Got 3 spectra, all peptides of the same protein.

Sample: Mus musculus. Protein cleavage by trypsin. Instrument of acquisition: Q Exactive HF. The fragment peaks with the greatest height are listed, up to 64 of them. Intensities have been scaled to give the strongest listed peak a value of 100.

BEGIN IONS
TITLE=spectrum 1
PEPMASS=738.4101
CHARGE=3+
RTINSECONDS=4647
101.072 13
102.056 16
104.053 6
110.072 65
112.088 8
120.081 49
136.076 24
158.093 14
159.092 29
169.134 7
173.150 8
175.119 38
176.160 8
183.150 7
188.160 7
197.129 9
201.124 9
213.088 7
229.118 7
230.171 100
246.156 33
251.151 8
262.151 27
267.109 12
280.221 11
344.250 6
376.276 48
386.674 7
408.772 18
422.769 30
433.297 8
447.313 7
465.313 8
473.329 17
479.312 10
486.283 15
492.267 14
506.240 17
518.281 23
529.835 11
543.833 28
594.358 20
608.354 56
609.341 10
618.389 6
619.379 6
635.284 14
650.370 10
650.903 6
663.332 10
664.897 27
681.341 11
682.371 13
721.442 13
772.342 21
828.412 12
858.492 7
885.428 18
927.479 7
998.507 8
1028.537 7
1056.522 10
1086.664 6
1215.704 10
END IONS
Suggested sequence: [TMT6plex]-K[TMT6plex]QELEEILHEMEAR
ID confidence: confident
Fragment matches:
230.171: tag ion
110.072: imm(H)
608.354: b6(2+)
175.119: y1
246.156: y2
422.769: b3(2+)
543.833: b5(2+)
664.897: b7(2+)
772.342: y6
885.428: y7
506.240: y4
102.056: imm(E)
635.284: y5
158.093: y1-NH3
721.442: b8(2+)
101.072: imm(Q)
1215.704: b6
479.312: b4(2+)
112.088: imm(R-NH3)
998.507: y8
386.674: y6(2+)
1086.664: b5
104.053: imm(M)

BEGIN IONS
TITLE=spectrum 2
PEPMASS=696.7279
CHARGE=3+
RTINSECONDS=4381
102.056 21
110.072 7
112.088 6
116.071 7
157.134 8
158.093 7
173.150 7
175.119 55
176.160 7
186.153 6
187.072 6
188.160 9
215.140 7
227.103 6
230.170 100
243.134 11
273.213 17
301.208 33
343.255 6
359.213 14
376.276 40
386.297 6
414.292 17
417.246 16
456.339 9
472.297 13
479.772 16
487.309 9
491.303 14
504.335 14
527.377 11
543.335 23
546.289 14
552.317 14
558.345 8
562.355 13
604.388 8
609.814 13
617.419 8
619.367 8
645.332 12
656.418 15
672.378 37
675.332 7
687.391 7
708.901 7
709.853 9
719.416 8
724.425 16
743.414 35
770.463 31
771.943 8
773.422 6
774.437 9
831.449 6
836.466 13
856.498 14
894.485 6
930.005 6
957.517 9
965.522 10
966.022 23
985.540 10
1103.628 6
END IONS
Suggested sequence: [TMT6plex]-ALEEALEAK[TMT6plex]EELER
ID confidence: confident
Fragment matches:
230.170: tag ion
175.119: y1
672.378: b4
743.414: b5
301.208: b1
543.335: b3
102.056: imm(E)
414.292: b2
273.213: a1
417.246: y3
552.317: y7(2+)
856.498: b6
546.289: y4
836.466: b11(2+)
985.540: b7
558.345: EAK[TMT6plex] internal
771.943: b10(2+)
687.391: EAK[TMT6plex]E internal
158.093: y1-NH3
675.332: y5
708.901: y10(2+)
773.422: y11(2+)
1103.628: y7
112.088: imm(R-NH3)
894.485: y13(2+)
386.297: a2

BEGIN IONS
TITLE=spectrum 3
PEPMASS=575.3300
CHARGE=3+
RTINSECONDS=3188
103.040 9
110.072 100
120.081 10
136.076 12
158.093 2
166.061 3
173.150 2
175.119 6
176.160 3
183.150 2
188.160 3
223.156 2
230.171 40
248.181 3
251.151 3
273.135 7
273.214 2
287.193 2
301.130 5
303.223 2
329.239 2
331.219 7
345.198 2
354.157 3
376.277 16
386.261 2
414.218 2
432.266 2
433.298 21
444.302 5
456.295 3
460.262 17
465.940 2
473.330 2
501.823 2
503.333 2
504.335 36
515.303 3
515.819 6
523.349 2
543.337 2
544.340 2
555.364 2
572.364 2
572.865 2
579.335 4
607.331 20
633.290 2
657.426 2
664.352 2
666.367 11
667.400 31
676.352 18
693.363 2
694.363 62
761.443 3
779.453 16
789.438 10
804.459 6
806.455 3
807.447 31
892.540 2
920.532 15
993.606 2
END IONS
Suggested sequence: [TMT6plex]-TEFSIIHYAGK[TMT6plex]
ID confidence: probable
Fragment matches:
110.072: imm(H)
694.363: b4
230.171: tag ion
504.335: y3
667.400: y4
807.447: b5
433.298: y2
607.331: b3
676.352: b4-H2O
460.262: b2
376.277: y1
779.453: a5
920.532: b6
136.076: imm(Y)
666.367: a4
789.438: b5-H2O
120.081: imm(F)
273.135: HY-CO internal
331.219: b1
804.459: y5
515.819: y7(2+)
301.130: HY internal
579.335: a3
251.151: IH internal
892.540: a6
414.218: IHY internal
223.156: IH-CO internal
432.266: a2
303.223: a1

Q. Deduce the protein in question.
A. Myosin-11 (Myh11, O08638).